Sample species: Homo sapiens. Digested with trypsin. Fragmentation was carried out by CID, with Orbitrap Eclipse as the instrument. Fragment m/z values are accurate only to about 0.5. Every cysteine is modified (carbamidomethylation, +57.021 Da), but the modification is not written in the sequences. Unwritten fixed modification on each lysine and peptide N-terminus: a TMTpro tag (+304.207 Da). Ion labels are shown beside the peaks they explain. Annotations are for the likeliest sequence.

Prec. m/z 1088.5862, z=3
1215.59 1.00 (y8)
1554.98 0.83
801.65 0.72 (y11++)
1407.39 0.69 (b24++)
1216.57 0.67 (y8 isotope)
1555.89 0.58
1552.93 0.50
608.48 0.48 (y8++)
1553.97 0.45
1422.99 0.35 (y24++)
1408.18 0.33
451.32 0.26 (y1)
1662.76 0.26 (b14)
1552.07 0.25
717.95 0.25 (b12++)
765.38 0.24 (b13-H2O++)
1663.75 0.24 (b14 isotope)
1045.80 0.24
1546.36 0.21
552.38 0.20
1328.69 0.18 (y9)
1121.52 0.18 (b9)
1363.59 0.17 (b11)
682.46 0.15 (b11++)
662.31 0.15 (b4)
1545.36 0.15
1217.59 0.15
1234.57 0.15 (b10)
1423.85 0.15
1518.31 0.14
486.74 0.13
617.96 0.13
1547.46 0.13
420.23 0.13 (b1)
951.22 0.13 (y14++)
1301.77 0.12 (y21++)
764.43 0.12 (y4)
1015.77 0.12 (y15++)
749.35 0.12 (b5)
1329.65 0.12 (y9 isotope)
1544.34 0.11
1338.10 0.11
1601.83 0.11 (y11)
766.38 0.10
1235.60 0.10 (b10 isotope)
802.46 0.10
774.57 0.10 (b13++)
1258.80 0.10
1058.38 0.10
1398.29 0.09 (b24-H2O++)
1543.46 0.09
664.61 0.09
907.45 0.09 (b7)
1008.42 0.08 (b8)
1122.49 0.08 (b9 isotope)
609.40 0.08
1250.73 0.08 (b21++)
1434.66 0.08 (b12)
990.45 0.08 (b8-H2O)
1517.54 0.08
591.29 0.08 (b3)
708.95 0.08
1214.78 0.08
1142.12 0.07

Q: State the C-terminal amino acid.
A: Lysine (K).

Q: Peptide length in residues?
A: 25 residues in total.

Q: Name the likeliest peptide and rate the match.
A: DGNASGTTLLEALDCILPPTRPTDK (99%)

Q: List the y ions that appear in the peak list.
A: y1, y4, y8, y9, y11, y14, y15, y21 and y24.

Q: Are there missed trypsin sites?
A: No missed sites.

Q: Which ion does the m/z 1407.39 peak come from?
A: At m/z 1407.39 the ion is b24++, which denotes the first 24 residues (DGNASGTTLLEALDCILPPTRPTD), charge 2+.